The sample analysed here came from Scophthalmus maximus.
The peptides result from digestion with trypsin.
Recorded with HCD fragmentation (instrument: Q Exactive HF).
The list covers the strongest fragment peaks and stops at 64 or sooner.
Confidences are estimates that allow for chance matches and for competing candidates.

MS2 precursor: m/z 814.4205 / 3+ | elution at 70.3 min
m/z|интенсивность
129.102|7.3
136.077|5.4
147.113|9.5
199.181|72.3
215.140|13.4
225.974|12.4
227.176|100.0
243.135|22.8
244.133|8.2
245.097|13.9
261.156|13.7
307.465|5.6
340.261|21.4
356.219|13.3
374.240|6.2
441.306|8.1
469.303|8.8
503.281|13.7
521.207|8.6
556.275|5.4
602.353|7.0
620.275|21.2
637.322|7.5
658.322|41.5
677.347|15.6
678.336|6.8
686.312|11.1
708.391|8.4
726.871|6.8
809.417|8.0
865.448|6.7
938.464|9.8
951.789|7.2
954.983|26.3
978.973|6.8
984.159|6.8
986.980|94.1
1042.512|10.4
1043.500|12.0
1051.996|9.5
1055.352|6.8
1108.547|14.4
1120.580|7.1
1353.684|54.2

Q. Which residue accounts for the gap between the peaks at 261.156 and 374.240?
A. The spacing of 113.084 matches leucine or isoleucine (L/I), whose residue mass is 113.084.

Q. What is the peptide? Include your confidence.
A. LLLEPM(+15.99)FEVPHSDIMAVELNK
Confidence: very high, 99%

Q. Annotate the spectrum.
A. 227.176 -> b_2, 986.980 -> y_17 2+, 199.181 -> a_2, 1353.684 -> y_12, 954.983 -> y_17-CH4SO 2+, 243.135 -> int LE, 340.261 -> b_3, 620.275 -> int PM(+15.99)FEV, 677.347 -> y_12 2+, 245.097 -> int PM(+15.99), 261.156 -> y_2, 503.281 -> y_4, 215.140 -> int LE-CO, 356.219 -> int LLE, 147.113 -> y_1, 469.303 -> b_4, 521.207 -> int EPM(+15.99)F, 244.133 -> y_2-NH3, 441.306 -> a_4, 129.102 -> y_1-H2O, 602.353 -> y_5, 374.240 -> y_3

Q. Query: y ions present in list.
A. y1, y2, y3, y4, y5, y12 and y17.